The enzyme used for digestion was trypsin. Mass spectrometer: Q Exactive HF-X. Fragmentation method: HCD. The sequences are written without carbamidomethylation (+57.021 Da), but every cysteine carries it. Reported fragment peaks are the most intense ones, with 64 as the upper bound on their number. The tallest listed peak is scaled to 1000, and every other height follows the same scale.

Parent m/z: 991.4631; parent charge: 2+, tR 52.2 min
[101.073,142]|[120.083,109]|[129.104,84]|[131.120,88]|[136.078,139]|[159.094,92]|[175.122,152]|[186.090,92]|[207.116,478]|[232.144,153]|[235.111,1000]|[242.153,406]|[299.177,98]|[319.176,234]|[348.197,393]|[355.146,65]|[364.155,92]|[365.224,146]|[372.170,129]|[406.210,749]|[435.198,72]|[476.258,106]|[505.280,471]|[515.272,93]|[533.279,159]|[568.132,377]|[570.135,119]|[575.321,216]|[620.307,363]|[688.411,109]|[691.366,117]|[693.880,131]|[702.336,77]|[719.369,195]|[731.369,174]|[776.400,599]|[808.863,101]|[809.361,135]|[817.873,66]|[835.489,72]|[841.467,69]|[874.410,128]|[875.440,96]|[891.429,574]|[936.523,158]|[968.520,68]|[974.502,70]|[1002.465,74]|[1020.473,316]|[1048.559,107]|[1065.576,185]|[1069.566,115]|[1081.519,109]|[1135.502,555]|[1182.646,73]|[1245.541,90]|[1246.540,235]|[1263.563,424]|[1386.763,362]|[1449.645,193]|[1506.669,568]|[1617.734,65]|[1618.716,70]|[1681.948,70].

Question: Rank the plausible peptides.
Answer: SFLQGWQDEN[Deamidated]GVDVSSGR (0.99)

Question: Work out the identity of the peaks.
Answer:
101.073	Q immonium
120.083	F immonium
159.094	W immonium
175.122	y1
186.090	internal QG
207.116	a2
232.144	y2
235.111	b2
242.153	internal LQ
299.177	internal LQG
319.176	y3
348.197	b3
372.170	internal QGW
406.210	y4
476.258	b4
505.280	y5
515.272	b5-H2O
533.279	b5
620.307	y6
702.336	b6-NH3
776.400	y8
808.863	y15-H2O²⁺
809.361	y15-NH3²⁺
817.873	y15²⁺
874.410	y16²⁺
891.429	y9
1002.465	y10-H2O
1020.473	y10
1135.502	y11
1245.541	b11-H2O
1246.540	y12-NH3
1263.563	y12
1449.645	y13
1506.669	y14